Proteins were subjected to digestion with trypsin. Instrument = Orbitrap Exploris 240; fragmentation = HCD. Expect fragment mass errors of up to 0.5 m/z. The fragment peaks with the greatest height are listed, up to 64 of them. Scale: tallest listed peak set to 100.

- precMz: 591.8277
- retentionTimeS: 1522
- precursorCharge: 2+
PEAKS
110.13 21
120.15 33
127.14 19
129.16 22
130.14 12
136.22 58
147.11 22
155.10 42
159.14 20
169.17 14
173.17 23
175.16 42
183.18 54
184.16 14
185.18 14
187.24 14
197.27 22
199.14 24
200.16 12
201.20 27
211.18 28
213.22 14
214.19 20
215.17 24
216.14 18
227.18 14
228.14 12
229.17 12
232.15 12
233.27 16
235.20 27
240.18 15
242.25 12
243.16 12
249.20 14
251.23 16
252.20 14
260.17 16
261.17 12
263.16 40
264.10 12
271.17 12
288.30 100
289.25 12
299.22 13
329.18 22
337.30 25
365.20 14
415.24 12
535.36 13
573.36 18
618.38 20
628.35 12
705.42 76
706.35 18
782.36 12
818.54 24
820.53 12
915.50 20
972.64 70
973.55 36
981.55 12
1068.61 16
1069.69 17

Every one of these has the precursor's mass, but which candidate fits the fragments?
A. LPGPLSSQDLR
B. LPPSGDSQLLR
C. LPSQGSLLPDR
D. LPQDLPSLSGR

Result: A, LPGPLSSQDLR.

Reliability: firm
Peaks accounted for:
288.30	y2
705.42	y6
972.64	y9
183.18	a2
175.16	y1
973.55	y9 iso1
211.18	b2
337.30	a4
818.54	y7
915.50	y8
618.38	y5
706.35	y6 iso1
1069.69	y10
240.18	a3
365.20	b4
535.36	y10 2+